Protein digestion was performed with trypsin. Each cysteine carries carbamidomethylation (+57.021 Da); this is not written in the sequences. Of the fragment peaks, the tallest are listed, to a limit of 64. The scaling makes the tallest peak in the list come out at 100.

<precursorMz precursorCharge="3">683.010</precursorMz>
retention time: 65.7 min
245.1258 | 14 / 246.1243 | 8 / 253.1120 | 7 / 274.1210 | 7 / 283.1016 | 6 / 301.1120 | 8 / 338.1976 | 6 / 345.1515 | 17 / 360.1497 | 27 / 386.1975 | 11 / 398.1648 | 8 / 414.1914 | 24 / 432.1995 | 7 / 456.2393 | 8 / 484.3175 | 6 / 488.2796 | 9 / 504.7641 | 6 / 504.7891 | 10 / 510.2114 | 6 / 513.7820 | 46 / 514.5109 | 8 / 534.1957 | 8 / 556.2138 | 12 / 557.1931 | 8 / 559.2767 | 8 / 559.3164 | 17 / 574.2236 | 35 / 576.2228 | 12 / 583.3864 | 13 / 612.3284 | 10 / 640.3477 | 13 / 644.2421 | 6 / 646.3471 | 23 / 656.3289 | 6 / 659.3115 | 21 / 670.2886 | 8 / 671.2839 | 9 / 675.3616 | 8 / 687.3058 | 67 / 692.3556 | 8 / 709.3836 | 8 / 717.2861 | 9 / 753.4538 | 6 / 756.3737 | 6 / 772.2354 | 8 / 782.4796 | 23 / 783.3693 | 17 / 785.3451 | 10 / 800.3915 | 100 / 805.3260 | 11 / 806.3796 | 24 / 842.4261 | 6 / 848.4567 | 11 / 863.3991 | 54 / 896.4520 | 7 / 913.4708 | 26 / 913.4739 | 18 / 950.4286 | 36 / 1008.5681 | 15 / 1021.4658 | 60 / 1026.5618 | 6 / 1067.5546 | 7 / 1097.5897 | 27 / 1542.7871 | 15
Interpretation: CIANDIIIIASGCSAQAAAK, secure
Modified residues: only the fixed ones | Elemental formula: C85H147N25O29S2 | Theoretical neutral mass: 2046.0238 Da | Matched intensity: 56% | Bonds covered: 12 of 19 | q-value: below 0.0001
Peak labels:
245.1258 | 14 unknown / 246.1243 | 8 a2 / 253.1120 | 7 unknown / 274.1210 | 7 b2 / 283.1016 | 6 unknown / 301.1120 | 8 int. AND / 338.1976 | 6 unknown / 345.1515 | 17 unknown / 360.1497 | 27 unknown / 386.1975 | 11 unknown / 398.1648 | 8 unknown / 414.1914 | 24 unknown / 432.1995 | 7 y9(2+) / 456.2393 | 8 int. NDII / 484.3175 | 6 unknown / 488.2796 | 9 y5 / 504.7641 | 6 unknown / 504.7891 | 10 unknown / 510.2114 | 6 unknown / 513.7820 | 46 unknown / 514.5109 | 8 unknown / 534.1957 | 8 unknown / 556.2138 | 12 b5-H2O / 557.1931 | 8 b5-NH3 / 559.2767 | 8 unknown / 559.3164 | 17 y6 / 574.2236 | 35 b5 / 576.2228 | 12 unknown / 583.3864 | 13 unknown / 612.3284 | 10 unknown / 640.3477 | 13 unknown / 644.2421 | 6 unknown / 646.3471 | 23 y7 / 656.3289 | 6 unknown / 659.3115 | 21 a6 / 670.2886 | 8 b6-NH3 / 671.2839 | 9 unknown / 675.3616 | 8 unknown / 687.3058 | 67 b6 / 692.3556 | 8 unknown / 709.3836 | 8 unknown / 717.2861 | 9 unknown / 753.4538 | 6 unknown / 756.3737 | 6 unknown / 772.2354 | 8 unknown / 782.4796 | 23 unknown / 783.3693 | 17 b7-NH3 / 785.3451 | 10 unknown / 800.3915 | 100 b7 / 805.3260 | 11 unknown / 806.3796 | 24 y8 / 842.4261 | 6 unknown / 848.4567 | 11 unknown / 863.3991 | 54 y9 / 896.4520 | 7 b8-NH3 / 913.4708 | 26 unknown / 913.4739 | 18 b8 / 950.4286 | 36 y10 / 1008.5681 | 15 unknown / 1021.4658 | 60 y11 / 1026.5618 | 6 b9 / 1067.5546 | 7 unknown / 1097.5897 | 27 b10 / 1542.7871 | 15 unknown